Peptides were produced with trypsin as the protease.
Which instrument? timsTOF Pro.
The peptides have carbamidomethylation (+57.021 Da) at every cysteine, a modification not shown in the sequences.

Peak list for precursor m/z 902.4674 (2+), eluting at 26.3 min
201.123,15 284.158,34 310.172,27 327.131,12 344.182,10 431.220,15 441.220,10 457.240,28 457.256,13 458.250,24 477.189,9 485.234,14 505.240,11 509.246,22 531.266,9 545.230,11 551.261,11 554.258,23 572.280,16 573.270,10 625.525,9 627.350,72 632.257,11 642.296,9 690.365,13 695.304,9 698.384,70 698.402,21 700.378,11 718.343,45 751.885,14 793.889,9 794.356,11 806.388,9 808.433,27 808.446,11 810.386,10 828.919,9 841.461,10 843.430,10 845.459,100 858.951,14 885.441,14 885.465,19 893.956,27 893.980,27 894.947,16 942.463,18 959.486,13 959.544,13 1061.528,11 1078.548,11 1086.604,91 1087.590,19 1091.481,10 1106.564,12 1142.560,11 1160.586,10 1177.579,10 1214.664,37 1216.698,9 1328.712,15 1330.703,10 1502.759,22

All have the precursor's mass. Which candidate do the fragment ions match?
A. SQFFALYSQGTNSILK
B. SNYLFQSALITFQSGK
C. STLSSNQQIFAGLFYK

Selected: C, STLSSNQQIFAGLFYK.

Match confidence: 99%
Annotation: {"internal-LS": 201.123, "b3-H2O": 284.158, "y2": 310.172, "y3": 457.240, "y5": 627.350, "y6": 698.384, "b7": 718.343, "y13++": 751.885, "y14++": 808.433, "y7": 845.459, "y15++": 858.951, "prec-NH3++": 893.956, "b9-NH3": 942.463, "b9": 959.486, "a10": 1078.548, "y9": 1086.604, "b10": 1106.564, "b11": 1177.579, "y10": 1214.664, "y11": 1328.712, "y13": 1502.759}